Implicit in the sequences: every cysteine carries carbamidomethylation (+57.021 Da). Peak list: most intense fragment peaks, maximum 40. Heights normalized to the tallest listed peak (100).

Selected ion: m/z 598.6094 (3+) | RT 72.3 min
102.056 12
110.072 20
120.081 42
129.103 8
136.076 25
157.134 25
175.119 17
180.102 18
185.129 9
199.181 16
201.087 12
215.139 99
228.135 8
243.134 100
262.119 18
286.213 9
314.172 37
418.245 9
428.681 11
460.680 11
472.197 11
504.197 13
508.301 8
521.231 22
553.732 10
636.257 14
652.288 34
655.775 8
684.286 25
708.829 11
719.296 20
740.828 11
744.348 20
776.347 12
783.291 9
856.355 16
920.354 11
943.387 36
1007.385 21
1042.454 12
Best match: IEALGGFVSHM[Oxidation]DCWR
Reliability: secure
PTMs: oxidation on M11 | Chemical formula: C78H116N22O23S2 | Theoretical neutral mass: 1792.8025 Da | Bonds covered: 11 of 14
Peak annotations: 175.119 -> y1; 521.231 -> y3; 636.257 -> y4; 783.291 -> y5; 920.354 -> y6; 460.680 -> y6++; 1007.385 -> y7; 504.197 -> y7++; 553.732 -> y8++; 655.775 -> y10++; 684.286 -> y11++; 740.828 -> y12++; 776.347 -> y13++; 243.134 -> b2; 314.172 -> b3; 719.296 -> y5-CH4SO; 856.355 -> y6-CH4SO; 428.681 -> y6-CH4SO++; 943.387 -> y7-CH4SO; 472.197 -> y7-CH4SO++; 1042.454 -> y8-CH4SO; 652.288 -> y11-CH4SO++; 708.829 -> y12-CH4SO++; 744.348 -> y13-CH4SO++; 215.139 -> a2; 157.134 -> int. AL-CO; 185.129 -> int. AL; 201.087 -> int. EA; 228.135 -> int. LGG; 262.119 -> int. GGF; 102.056 -> imm(E); 110.072 -> imm(H); 120.081 -> imm(F)

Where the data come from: Sample origin: Homo sapiens. Lysis in SDC buffer, reduction/alkylation, trypsin/LysC digestion; basic reversed-phase fractionation into 96 fractions concatenated into pools; K-ε-GG antibody diGly enrichment; nanoLC (50 cm C18) on Q Exactive HF-X, DDA Top12 HCD for library. Experimental condition: strain: U2OS; material: cells; treatment: MG132 (proteasome inhibitor); dose: 10 µM; time: 4 h; medium: DMEM with 10% fetal bovine serum; extract: diGly (K-ε-GG) antibody enrichment; fraction: pool P1. Proteins were cut into peptides with trypsin. Fragmentation: HCD.